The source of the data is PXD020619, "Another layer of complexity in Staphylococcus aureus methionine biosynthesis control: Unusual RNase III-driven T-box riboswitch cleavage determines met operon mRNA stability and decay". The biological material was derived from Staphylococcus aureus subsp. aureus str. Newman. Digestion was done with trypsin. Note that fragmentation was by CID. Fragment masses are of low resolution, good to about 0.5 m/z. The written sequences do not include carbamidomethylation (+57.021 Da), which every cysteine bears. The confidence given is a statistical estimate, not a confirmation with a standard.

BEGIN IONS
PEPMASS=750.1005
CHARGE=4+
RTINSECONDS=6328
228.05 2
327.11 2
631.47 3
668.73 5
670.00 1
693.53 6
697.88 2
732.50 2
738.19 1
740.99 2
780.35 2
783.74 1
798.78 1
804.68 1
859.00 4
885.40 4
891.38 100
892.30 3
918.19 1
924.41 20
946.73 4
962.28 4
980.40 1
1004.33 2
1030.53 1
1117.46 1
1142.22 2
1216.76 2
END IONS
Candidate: INVPYQFEDGPGDHDYAYWDQAIKR
Assignment confidence: 0.90
Modified residues: none
Elemental formula: C137H189N35O42
Monoisotopic mass: 2996.3729 Da
Precursor error: -0.0 ppm
Bonds covered: 6 of 24
Protein's organism: Staphylococcus aureus
Neutral mass: 2996.373 Da
Order not fixed by the main ion series: N2-V3, Y5-Q6, F7-E8, G10-R25
Explained peaks: 631.47 [y16+++], 859.00 [y21+++], 891.38 [y22+++], 924.41 [b16++ or y23+++], 946.73 [y16++], 962.28 [y24+++], 1004.33 [y17++], 1142.22 [y19++]